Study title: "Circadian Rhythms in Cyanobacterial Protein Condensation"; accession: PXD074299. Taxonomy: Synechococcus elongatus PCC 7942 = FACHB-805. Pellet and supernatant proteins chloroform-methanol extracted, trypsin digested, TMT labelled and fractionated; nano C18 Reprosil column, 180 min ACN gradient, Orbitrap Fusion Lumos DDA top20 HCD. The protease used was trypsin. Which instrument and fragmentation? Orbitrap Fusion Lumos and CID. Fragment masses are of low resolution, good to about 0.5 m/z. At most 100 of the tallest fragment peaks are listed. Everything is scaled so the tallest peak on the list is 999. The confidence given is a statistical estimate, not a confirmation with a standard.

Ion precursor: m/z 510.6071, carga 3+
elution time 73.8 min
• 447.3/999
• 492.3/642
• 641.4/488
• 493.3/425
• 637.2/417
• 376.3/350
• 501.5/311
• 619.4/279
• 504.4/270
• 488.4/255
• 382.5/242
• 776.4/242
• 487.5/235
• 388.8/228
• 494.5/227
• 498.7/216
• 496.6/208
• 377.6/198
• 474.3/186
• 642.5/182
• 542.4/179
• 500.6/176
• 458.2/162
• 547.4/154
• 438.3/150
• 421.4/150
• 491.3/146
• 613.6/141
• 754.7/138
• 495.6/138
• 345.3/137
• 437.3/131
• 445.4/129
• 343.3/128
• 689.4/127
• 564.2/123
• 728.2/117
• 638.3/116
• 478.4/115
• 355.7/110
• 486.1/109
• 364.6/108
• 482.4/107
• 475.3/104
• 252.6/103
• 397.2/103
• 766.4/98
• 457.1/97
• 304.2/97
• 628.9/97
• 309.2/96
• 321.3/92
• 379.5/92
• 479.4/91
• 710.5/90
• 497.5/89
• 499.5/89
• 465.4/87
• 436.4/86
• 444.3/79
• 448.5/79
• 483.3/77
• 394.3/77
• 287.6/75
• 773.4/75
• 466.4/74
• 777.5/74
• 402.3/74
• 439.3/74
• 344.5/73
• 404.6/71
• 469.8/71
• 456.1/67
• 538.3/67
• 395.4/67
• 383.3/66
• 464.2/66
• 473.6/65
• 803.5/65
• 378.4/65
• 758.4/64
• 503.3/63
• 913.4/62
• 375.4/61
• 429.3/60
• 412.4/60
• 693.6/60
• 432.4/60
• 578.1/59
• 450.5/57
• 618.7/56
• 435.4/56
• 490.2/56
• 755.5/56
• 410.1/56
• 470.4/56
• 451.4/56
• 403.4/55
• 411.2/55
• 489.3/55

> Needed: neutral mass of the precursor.
A neutral mass of 1528.799 Da follows from (m/z − 1.00728) × 3.

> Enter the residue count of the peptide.
Its length is 11 residues.

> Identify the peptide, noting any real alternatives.
1. GSEYTVEFLQK(tmt) - 99%

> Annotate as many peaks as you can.
376.3 [y1], 437.3 [b4], 447.3 [y5 2+], 504.4 [y2], 547.4 [y7 2+], 628.9 [y8 2+], 637.2 [b6], 638.3 [b6 isotope], 693.6 [y9 2+], 766.4 [b7], 913.4 [b8]

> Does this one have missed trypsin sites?
Zero missed sites.

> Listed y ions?
y1, y2, y5, y7, y8 and y9.